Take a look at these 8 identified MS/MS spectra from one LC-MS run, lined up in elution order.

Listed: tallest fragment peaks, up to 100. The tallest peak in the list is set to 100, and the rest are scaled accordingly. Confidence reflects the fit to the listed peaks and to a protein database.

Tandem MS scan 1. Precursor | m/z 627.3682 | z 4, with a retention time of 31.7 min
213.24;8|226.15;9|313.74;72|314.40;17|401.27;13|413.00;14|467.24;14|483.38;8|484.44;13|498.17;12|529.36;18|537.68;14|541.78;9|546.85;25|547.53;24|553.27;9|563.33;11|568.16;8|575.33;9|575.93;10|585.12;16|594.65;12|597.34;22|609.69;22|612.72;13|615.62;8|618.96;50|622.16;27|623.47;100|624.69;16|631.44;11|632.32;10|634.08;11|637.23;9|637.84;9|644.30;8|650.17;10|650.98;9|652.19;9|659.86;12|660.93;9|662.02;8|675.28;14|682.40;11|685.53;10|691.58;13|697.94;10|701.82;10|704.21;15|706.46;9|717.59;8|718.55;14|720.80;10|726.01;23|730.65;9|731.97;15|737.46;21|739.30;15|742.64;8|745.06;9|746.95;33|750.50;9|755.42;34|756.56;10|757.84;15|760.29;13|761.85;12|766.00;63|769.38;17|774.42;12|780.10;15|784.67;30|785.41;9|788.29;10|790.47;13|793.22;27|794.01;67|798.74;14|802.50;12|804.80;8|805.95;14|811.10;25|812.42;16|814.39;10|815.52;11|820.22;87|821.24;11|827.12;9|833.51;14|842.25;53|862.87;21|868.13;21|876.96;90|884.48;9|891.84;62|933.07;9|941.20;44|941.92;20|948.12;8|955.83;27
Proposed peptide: KGQGLIKVN(deam)GRPLEFLEPQILR (prob. 90%)
Fragment assignments: 313.74 = y5++ or b3, 597.34 = b6, 755.42 = y6, 756.56 = y6 13C, 820.22 = b15++, 842.25 = y14++, 876.96 = b16++, 891.84 = y15++, 941.20 = b17++

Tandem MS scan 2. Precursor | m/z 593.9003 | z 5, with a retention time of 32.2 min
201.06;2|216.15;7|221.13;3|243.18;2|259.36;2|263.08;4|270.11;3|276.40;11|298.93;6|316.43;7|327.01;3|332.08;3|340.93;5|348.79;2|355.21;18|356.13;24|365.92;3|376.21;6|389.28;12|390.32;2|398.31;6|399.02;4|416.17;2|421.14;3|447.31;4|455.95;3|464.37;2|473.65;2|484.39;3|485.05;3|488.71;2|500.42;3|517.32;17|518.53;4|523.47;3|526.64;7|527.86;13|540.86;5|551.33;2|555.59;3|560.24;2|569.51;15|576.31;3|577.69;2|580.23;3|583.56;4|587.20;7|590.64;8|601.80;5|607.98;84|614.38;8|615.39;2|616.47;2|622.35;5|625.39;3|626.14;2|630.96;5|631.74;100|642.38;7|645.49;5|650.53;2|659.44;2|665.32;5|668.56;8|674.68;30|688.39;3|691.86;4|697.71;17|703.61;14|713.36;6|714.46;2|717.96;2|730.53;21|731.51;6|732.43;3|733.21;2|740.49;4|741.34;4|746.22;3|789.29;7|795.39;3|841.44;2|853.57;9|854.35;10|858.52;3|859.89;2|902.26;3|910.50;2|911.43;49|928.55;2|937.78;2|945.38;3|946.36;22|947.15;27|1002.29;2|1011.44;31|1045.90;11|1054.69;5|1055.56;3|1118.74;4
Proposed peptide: GRLHSEN(deam)GDLVRQLEDAESQVNQLTR (prob. 95%)
Fragment assignments: 276.40 = y2 or b5++, 389.28 = y3, 390.32 = y3 13C, 464.37 = b4, 517.32 = y4, 551.33 = b5, 569.51 = b15+++, 607.98 = b16+++, 614.38 = y5-NH3, 615.39 = y5-NH3 13C, 631.74 = b17+++ or y5, 674.68 = b18+++, 703.61 = b19+++, 730.53 = y6, 731.51 = y6 13C, 795.39 = b7, 853.57 = b15++, 858.52 = y7, 911.43 = b16++, 946.36 = b17++, 1011.44 = b18++

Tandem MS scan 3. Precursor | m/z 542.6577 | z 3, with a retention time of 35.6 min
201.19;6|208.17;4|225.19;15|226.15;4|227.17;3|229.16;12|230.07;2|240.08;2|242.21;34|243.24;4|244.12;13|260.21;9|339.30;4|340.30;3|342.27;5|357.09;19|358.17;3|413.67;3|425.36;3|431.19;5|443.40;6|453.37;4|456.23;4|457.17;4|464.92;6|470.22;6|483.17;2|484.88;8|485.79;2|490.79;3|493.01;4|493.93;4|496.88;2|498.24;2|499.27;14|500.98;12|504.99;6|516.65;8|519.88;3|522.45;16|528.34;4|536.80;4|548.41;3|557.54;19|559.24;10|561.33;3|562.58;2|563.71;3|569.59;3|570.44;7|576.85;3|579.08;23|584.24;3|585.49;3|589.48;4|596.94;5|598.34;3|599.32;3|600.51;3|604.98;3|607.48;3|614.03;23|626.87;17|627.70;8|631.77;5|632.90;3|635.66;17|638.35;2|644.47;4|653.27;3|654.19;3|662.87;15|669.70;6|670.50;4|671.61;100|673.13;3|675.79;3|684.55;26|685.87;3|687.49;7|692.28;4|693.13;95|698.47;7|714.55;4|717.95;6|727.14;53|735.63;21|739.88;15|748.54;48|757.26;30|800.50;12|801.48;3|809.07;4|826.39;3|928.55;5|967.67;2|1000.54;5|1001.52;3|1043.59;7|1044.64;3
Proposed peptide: LQDLIDKLQQK(carb)LK (prob. 85%) / none of these (prob. 15%)
Fragment assignments: 225.19 = b2-NH3, 242.21 = b2 or y2-H2O, 260.21 = y2, 357.09 = b3, 358.17 = b3 13C, 522.45 = y8++, 559.24 = y4, 579.08 = y9++, 626.87 = y10-NH3++ or y10-H2O++, 635.66 = y10++, 687.49 = y5, 693.13 = y11++, 698.47 = b6, 757.26 = y12++, 800.50 = y6, 801.48 = y6 13C, 826.39 = b7, 928.55 = y7, 1043.59 = y8, 1044.64 = y8 13C

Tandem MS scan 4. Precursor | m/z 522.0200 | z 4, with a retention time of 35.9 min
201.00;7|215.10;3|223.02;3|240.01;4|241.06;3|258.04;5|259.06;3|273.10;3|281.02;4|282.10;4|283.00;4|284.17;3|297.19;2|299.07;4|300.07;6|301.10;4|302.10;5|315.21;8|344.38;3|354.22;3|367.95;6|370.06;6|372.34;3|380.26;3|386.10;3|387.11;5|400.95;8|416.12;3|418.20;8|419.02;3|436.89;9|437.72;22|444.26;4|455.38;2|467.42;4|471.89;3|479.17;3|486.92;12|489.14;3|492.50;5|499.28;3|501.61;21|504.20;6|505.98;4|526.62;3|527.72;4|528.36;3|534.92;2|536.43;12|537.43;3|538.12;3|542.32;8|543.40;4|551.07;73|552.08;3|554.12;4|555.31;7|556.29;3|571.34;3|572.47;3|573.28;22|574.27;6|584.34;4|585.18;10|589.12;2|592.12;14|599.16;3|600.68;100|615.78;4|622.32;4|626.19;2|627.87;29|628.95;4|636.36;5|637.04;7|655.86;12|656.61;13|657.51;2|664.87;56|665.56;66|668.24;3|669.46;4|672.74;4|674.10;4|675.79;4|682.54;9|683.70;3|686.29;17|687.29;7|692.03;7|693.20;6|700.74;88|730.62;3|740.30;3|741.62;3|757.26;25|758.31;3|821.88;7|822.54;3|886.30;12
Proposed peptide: N(deam)AQEELAEVVEGLRRENK (prob. 85%) / NAQ(deam)EELAEVVEGLRRENK (prob. 10%)
The doubt is over which residue is modified.
Fragment assignments for the first candidate: 315.21 = b3, 400.95 = y10+++, 436.89 = y7++, 444.26 = b4, 501.61 = y8++, 551.07 = y9++, 573.28 = b5, 574.27 = b5 13C, 600.68 = y10++, 655.86 = y11-H2O++, 664.87 = y11++, 686.29 = b6, 687.29 = b6 13C, 700.74 = y12++, 757.26 = b7 or y13++, 886.30 = b8 or y15++

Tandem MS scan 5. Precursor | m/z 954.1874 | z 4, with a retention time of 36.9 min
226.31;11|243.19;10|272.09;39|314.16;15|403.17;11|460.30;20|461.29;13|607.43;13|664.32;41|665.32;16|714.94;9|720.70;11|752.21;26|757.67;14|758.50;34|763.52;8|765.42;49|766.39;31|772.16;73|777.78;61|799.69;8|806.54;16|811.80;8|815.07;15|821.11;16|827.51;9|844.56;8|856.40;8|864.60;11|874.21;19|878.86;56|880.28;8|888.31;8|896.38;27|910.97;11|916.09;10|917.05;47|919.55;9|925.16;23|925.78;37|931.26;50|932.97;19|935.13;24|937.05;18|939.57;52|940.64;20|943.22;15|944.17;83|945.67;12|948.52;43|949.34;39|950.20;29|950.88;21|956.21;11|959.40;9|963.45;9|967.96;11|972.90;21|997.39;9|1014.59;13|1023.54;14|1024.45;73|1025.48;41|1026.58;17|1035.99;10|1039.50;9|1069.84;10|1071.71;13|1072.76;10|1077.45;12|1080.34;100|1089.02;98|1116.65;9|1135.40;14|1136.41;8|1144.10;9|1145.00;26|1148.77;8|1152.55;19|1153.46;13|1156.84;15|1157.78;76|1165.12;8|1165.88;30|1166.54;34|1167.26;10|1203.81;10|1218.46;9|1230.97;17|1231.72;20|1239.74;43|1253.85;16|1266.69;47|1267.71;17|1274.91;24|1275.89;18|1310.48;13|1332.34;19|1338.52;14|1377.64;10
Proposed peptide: TNDQDRDSQGFIHLQMGTNK(carb)FANQAGMTGFGMPR (prob. 85%) / none of these (prob. 15%)
Fragment assignments: 272.09 = y2, 403.17 = y3, 460.30 = y4, 607.43 = y5, 664.32 = y6, 665.32 = y6 13C, 765.42 = y7, 766.39 = y7 13C, 777.78 = b20+++, 878.86 = b15++, 896.38 = y8, 944.17 = b16++, 1024.45 = y10, 1025.48 = y10 13C, 1080.34 = b19++, 1152.55 = y11, 1153.46 = y11 13C, 1165.88 = b20++, 1266.69 = y12, 1267.71 = y12 13C, 1274.91 = b22++, 1377.64 = b12 or y25++

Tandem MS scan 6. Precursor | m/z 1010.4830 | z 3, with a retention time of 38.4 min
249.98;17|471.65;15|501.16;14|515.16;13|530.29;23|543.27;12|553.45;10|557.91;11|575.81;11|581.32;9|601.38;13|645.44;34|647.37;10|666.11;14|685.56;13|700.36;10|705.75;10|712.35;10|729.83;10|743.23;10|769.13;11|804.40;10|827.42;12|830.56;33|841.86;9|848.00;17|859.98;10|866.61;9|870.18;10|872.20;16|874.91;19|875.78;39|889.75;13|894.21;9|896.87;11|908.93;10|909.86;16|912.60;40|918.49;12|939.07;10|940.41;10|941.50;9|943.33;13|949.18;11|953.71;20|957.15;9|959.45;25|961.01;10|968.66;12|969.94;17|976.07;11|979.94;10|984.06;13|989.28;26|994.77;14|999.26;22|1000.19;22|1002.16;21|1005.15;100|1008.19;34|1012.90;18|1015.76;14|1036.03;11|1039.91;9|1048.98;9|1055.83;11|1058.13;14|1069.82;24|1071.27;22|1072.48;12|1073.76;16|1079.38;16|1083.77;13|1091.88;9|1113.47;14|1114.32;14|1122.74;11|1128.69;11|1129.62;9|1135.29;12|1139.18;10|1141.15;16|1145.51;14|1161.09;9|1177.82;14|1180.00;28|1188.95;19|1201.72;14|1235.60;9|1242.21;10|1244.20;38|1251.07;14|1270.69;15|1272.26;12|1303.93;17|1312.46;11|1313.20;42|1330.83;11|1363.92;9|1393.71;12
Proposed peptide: NYQHEAEQLQESLEEEIEGKN(deam)EILR (prob. 98%)
Fragment assignments: 530.29 = y4, 543.27 = b4, 645.44 = y5, 743.23 = b6, 830.56 = y7 or y14++, 872.20 = b7, 875.78 = y22+++, 959.45 = y8, 1015.76 = y17++, 1036.03 = b17++, 1113.47 = b9, 1201.72 = y10, 1244.20 = y21++, 1330.83 = y11

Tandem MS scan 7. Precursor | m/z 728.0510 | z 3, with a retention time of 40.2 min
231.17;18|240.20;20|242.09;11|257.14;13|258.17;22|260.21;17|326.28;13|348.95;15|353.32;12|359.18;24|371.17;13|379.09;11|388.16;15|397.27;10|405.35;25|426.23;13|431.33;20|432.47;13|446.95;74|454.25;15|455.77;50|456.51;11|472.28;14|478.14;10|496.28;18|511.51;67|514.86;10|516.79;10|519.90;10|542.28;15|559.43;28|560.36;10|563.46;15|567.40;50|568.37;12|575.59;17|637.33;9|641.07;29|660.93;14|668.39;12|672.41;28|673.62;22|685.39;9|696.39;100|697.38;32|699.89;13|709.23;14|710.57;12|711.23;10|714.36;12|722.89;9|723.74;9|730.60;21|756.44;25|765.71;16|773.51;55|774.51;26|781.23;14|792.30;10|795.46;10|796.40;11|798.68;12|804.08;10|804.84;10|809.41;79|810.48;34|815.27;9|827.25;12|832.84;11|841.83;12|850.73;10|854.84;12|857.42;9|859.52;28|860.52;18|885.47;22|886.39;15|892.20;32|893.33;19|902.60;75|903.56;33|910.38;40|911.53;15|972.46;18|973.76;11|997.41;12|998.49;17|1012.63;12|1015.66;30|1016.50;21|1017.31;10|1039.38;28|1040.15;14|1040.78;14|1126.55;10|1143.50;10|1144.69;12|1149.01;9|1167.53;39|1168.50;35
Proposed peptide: HGDSVAELTEQLETLQK(carb)LK (prob. 90%)
Fragment assignments: 260.21 = y2, 397.27 = b4, 405.35 = b8++, 431.33 = y3, 446.95 = b9-H2O++, 455.77 = b9++, 496.28 = b5, 511.51 = b10-H2O++, 559.43 = y4, 560.36 = y4 13C, 567.40 = b6, 568.37 = b6 13C, 641.07 = b12++, 672.41 = y5, 696.39 = b7, 697.38 = b7 13C, 773.51 = y6, 774.51 = y6 13C, 809.41 = b8, 810.48 = b8 13C, 902.60 = y7, 903.56 = y7 13C, 910.38 = b9, 911.53 = b9 13C, 1015.66 = y8, 1016.50 = y8 13C, 1167.53 = b11, 1168.50 = b11 13C

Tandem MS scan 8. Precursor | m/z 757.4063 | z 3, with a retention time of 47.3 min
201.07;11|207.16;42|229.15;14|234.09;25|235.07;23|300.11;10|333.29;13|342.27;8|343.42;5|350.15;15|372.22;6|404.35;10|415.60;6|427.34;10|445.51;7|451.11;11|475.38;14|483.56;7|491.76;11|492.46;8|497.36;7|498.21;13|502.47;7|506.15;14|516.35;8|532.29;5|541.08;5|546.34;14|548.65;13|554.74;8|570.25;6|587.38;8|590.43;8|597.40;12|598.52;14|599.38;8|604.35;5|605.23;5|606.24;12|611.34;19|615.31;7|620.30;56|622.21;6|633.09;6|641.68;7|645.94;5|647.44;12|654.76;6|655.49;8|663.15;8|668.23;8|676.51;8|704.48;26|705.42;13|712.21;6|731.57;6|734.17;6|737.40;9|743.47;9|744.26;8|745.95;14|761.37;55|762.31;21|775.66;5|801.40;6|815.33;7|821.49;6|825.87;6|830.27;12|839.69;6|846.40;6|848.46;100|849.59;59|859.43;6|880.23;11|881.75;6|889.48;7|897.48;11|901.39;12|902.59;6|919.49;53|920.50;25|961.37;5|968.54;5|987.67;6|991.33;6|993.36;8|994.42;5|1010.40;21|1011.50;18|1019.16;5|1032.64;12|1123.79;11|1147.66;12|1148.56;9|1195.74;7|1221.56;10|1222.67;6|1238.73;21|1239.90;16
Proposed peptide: SFDTK(carb)KFLIDLASGGTAAAVSK (prob. 85%) / SFDTKK(carb)FLIDLASGGTAAAVSK (prob. 5%)
The doubt is over which residue is modified.
Fragment assignments for the first candidate: 207.16 = a2, 234.09 = y2, 333.29 = y3, 350.15 = b3, 404.35 = y4, 451.11 = b4, 475.38 = y5, 546.34 = y6, 604.35 = b5-H2O, 605.23 = b5-NH3, 620.30 = b10++, 622.21 = b5, 647.44 = y7, 676.51 = b11++, 704.48 = y8, 705.42 = y8 13C, 743.47 = y9-H2O, 761.37 = y9, 762.31 = y9 13C, 848.46 = y10, 849.59 = y10 13C, 897.48 = b7, 919.49 = y11, 920.50 = y11 13C, 1032.64 = y12, 1123.79 = b9, 1147.66 = y13, 1148.56 = y13 13C, 1221.56 = b10-NH3, 1222.67 = b10-NH3 13C, 1238.73 = b10, 1239.90 = b10 13C

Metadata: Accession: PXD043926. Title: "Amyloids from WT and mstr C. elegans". Taxonomy: Caenorhabditis elegans. The study profiles the amyloid proteome of Caenorhabditis elegans, comparing wild-type (N2) worms with an mstr strain. Amyloids were enriched from young adult worms and analysed by bottom-up proteomics. Recorded for this sample: strain: N2; genotype: wild type; material: whole worms; time: young adult; extract: amyloid enrichment (water-recovered, NaCl-precipitated insoluble fraction). Cleaved with trypsin. Acquisition: HCD on Orbitrap Fusion Lumos. Low-resolution MS/MS; allow 0.5 m/z on fragment masses.